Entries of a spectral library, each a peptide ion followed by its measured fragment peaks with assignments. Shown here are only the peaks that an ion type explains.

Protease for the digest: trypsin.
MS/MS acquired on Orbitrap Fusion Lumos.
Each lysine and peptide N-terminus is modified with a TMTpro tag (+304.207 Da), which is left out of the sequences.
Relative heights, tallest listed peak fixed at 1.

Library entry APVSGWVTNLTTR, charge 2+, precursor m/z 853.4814
	305.214 (0.220) (whole tag)
	348.256 (0.209) (a(1)+)
	376.251 (0.831) (b(1)+)
	572.375 (0.103) (b(3)+)
	705.385 (0.069) (y(6)+)
	716.431 (0.058) (b(5)+)
	902.509 (0.088) (b(6)+)
	1001.574 (0.081) (b(7)+)
	1047.559 (0.103) (y(9)+)
	1134.589 (0.193) (y(10)+)
	1233.659 (0.060) (y(11)+)
	1330.710 (1.000) (y(12)+)
How sure: 0.99

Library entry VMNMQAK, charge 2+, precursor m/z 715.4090
	246.090 (0.045) (MN internal)
	260.107 (0.034) (MQ internal)
	305.214 (0.424) (whole tag)
	374.148 (0.034) (NMQ internal)
	376.288 (0.458) (a(1)+)
	404.282 (1.000) (b(1)+)
	451.319 (0.572) (y(1)+)
	505.188 (0.038) (MNMQ internal)
	507.328 (0.049) (a(2)+)
	522.356 (0.593) (y(2)+)
	535.322 (0.425) (b(2)+)
	621.370 (0.066) (a(3)+)
	632.401 (0.056) (y(3)-H2O+)
	633.389 (0.123) (y(3)-NH3+)
	649.365 (0.619) (b(3)+)
	650.416 (0.392) (y(3)+)
	706.407 (0.054) (precursor-H2O++)
	706.897 (0.310) (precursor-NH3++)
	752.410 (0.192) (a(4)+)
	780.405 (0.411) (b(4)+)
	781.459 (0.297) (y(4)+)
	878.470 (0.063) (y(5)-NH3+)
	880.465 (0.132) (a(5)+)
	891.440 (0.033) (b(5)-NH3+)
	895.497 (0.357) (y(5)+)
	908.463 (0.692) (b(5)+)
	951.509 (0.058) (a(6)+)
	962.477 (0.041) (b(6)-NH3+)
	979.499 (0.358) (b(6)+)
	1009.510 (0.058) (y(6)-NH3+)
	1026.538 (0.624) (y(6)+)
How sure: 0.99

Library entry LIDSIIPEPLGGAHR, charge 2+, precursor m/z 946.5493
	175.119 (0.144) (y(1)+)
	305.214 (0.133) (whole tag)
	390.303 (0.174) (a(1)+)
	418.298 (0.644) (b(1)+)
	480.230 (0.047) (y(5)-NH3+)
	497.257 (0.067) (y(5)+)
	503.385 (0.070) (a(2)+)
	531.382 (0.288) (b(2)+)
	533.282 (0.045) (PLGGAH internal)
	646.409 (0.506) (b(3)+)
	690.367 (0.102) (y(7)-NH3+)
	707.393 (0.783) (y(7)+)
	733.441 (0.383) (b(4)+)
	818.527 (0.166) (a(5)+)
	828.510 (0.097) (b(5)-H2O+)
	846.525 (0.414) (b(5)+)
	916.460 (0.143) (y(9)-NH3+)
	933.486 (1.000) (y(9)+)
	937.537 (0.113) (precursor-H2O++)
	938.038 (0.142) (precursor-NH3++)
	959.609 (0.504) (b(6)+)
	1046.573 (0.313) (y(10)+)
	1159.657 (0.129) (y(11)+)
	1185.699 (0.123) (b(8)+)
	1229.658 (0.069) (y(12)-NH3+)
	1246.687 (0.954) (y(12)+)
	1344.692 (0.061) (y(13)-NH3+)
	1361.714 (0.291) (y(13)+)
	1474.795 (0.377) (y(14)+)
How sure: 0.99

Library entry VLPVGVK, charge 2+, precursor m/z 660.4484
	305.214 (0.346) (whole tag)
	376.288 (0.276) (a(1)+)
	404.282 (0.884) (b(1)+)
	451.320 (0.793) (y(1)+)
	489.373 (0.071) (a(2)+)
	517.366 (0.689) (b(2)+)
	550.388 (0.237) (y(2)+)
	607.408 (0.440) (y(3)+)
	685.495 (0.070) (a(4)+)
	706.481 (0.074) (y(4)+)
	713.488 (0.178) (b(4)+)
	770.511 (0.076) (b(5)+)
	803.529 (1.000) (y(5)+)
	869.578 (0.130) (b(6)+)
	916.612 (0.318) (y(6)+)
How sure: 0.99